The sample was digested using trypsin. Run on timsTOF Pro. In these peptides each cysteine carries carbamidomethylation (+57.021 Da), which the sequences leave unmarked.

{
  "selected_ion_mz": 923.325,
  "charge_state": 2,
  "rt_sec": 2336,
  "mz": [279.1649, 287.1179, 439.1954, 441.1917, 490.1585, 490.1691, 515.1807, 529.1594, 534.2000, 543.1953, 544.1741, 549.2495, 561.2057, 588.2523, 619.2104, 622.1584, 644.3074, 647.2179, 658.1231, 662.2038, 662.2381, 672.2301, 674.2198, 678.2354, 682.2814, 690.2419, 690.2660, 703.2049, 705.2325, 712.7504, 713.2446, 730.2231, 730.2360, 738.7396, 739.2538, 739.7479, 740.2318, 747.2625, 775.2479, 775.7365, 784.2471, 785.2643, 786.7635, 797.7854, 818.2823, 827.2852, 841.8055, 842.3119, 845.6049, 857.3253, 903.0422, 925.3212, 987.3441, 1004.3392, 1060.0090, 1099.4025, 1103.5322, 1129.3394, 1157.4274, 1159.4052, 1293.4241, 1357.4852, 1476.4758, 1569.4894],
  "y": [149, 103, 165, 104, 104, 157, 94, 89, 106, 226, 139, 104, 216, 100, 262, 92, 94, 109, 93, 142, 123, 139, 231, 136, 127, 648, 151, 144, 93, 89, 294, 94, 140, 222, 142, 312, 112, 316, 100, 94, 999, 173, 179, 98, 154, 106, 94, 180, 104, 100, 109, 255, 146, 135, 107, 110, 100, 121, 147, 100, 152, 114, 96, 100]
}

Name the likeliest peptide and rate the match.
AGSNCAEGPCCENCLF (confidence 99%)

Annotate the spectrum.
279.1649 y2; 439.1954 y3; 490.1691 b5; 543.1953 b6-H2O; 544.1741 b6-NH3; 561.2057 b6; 672.2301 b7-H2O; 682.2814 y5; 690.2419 b7; 730.2360 b8-NH3; 747.2625 b8; 827.2852 b9-NH3; 842.3119 y6; 987.3441 b10-NH3; 1004.3392 b10; 1099.4025 y8; 1293.4241 b12

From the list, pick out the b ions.
b5, b6, b7, b8, b10 and b12.

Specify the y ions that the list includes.
y2, y3, y5, y6 and y8.

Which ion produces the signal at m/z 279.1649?
Peak at m/z 279.1649, assigned y2: the last 2 residues (LF), charge 1+.